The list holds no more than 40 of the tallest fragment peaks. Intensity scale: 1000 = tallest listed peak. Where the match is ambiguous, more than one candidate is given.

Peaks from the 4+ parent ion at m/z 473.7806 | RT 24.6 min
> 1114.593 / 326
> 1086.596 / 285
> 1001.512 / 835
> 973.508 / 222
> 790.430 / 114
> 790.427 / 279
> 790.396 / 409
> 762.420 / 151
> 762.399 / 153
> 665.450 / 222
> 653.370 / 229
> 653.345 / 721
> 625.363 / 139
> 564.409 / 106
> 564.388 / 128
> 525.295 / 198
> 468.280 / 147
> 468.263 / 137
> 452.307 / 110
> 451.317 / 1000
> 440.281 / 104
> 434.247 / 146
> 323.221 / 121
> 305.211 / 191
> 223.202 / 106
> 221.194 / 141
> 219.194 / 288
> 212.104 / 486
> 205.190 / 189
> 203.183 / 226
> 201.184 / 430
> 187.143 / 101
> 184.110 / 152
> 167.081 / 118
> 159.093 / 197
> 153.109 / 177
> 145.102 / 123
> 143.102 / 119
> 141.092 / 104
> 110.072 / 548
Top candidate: [iTRAQ8plex]-YGQHPNIITLK[iTRAQ8plex]
Confidence: 90%
Alternative assignments: -
Modified residues: an iTRAQ 8-plex tag on the N-terminus and an iTRAQ 8-plex tag on K11
Theoretical neutral mass: 1891.1141 Da
Error: -11.0 ppm
Intensity explained: 59%
Bonds covered: 9 of 10
Precursor neutral mass: 1891.093 Da
Residues whose order the peaks leave open: P5-N6
Ions assigned: y1 451.317, y2 564.409, y3 665.450, b1 468.280, b2 525.295, b3 653.345, b4 790.427, b6 1001.512, b7 1114.593, a1 440.281, a3 625.363, a4 762.420, a7 1086.596, int(PN-CO) 184.110, int(PN) 212.104, immonium H 110.072, cleaved tag 305.211

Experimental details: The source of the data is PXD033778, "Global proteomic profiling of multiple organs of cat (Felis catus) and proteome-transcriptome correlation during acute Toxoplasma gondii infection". The sample was sourced from Felis catus. Sample conditions: time: 7 days post-infection. Digest: trypsin. What were the spectra measured on? TripleTOF 5600.